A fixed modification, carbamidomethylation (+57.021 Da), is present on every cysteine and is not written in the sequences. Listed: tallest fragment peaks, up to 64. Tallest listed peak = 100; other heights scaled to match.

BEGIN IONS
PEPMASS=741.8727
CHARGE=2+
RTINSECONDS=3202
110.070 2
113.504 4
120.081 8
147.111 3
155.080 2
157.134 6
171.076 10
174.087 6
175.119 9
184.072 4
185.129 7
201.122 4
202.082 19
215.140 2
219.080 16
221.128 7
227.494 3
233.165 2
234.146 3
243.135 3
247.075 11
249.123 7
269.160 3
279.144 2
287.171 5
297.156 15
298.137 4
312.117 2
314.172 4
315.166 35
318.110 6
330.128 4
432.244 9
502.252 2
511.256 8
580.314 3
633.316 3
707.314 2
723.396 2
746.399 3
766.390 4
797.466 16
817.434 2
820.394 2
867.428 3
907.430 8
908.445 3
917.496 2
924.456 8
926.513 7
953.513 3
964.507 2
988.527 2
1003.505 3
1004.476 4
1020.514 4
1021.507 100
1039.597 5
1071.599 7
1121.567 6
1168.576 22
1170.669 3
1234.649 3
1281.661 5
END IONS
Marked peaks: {"175.119": "y1", "580.314": "y4", "766.390": "y5", "867.428": "y6", "924.456": "y7", "1021.507": "y8", "511.256": "y8^2", "1168.576": "y9", "1281.661": "y10", "202.082": "b2", "315.166": "b3", "907.430": "y7-17", "1003.505": "y8-18", "1004.476": "y8-17", "502.252": "y8-18^2", "184.072": "b2-18", "297.156": "b3-18", "298.137": "b3-17", "174.087": "a2", "287.171": "a3", "155.080": "PG internal", "201.122": "SL internal", "215.140": "LE-28 internal", "243.135": "LE internal", "120.081": "imm. F"}
Likeliest peptide: NSLFPGTWYLER
Estimated probability: 0.99
Modified residues: none | Chemical formula: C70H99N17O19 | Mass error: +0.4 ppm | Explained intensity: 60% | Backbone bonds with an ion: 8 of 11 | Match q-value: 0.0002 | Protein match: Hydroxymethylglutaryl-CoA synthase, mitochondrial (HMGCS2, Q2KIE6) | Organism: Bos taurus | Measured neutral mass: 1481.731 Da

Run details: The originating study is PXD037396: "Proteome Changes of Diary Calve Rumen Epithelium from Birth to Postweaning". This one is from Bos taurus. The sample: strain: Holstein; material: rumen epithelium. Cleaved with trypsin. Instrument: Q Exactive HF (fragmentation by HCD).